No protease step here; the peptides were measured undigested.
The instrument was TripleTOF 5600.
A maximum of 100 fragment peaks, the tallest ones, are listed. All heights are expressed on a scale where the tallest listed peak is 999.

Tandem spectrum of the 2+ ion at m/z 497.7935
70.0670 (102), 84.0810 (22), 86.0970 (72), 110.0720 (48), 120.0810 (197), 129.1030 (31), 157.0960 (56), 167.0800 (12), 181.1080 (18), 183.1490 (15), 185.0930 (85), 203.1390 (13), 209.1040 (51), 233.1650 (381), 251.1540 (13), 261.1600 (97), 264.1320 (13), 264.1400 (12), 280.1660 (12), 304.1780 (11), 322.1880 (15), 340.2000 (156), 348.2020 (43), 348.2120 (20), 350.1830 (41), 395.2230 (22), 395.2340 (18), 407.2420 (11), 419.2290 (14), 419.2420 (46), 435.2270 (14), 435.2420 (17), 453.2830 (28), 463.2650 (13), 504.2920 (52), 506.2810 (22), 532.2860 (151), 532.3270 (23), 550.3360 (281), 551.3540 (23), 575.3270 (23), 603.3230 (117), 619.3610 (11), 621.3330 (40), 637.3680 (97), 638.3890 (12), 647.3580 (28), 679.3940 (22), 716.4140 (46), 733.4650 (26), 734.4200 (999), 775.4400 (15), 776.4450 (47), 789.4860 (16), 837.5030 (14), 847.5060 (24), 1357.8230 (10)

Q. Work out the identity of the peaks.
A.
| m/z | ion |
|---|---|
| 70.0670 | imm(P) |
| 86.0970 | imm(L/I) |
| 110.0720 | imm(H) |
| 120.0810 | imm(F) |
| 157.0960 | int(PS-CO) |
| 167.0800 | int(PS-H2O) |
| 181.1080 | int(HA-CO) |
| 185.0930 | int(PS) |
| 203.1390 | y_2 |
| 209.1040 | int(HA) |
| 233.1650 | a_2 |
| 261.1600 | b_2 |
| 322.1880 | y_3-H2O |
| 340.2000 | y_3 |
| 348.2020 | int(PLH) |
| 419.2420 | int(PLHA) |
| 453.2830 | y_4 |
| 532.2860 | int(PSPLH) |
| 550.3360 | y_5 |
| 603.3230 | int(PSPLHA) |
| 619.3610 | y_6-H2O |
| 637.3680 | y_6 |
| 716.4140 | y_7-H2O |
| 734.4200 | y_7 |
| 847.5060 | y_8 |

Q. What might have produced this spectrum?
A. FLPSPLHAL
Reliability: almost certain
Runners-up: none in contention

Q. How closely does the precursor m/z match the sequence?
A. The calculated m/z equals 497.7897; accordingly, the error equals +7.7 ppm.

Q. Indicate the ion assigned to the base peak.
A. Assignment for m/z 734.4200: y_7, i.e. the last 7 residues (PSPLHAL), charge 1+.

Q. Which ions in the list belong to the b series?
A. b2.